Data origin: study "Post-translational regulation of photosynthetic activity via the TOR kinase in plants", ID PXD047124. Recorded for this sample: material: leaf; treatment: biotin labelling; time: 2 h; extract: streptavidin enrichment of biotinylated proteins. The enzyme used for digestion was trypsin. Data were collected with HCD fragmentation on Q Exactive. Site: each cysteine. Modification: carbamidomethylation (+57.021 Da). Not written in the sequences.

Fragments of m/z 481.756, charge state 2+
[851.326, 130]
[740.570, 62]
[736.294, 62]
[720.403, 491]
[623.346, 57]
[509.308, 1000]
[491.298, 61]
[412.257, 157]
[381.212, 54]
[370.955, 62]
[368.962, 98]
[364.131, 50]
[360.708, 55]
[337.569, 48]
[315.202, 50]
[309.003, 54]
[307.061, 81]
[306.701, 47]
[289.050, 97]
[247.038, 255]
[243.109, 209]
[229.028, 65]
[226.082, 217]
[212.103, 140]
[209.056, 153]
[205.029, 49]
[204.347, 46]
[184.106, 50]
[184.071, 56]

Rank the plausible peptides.
NQPNPPPAK (very high)

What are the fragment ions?
184.106 internal PN-CO; 212.103 internal PN; 226.082 b2-NH3; 243.109 b2; 315.202 y3; 360.708 y7^2; 412.257 y4; 509.308 y5; 623.346 y6; 720.403 y7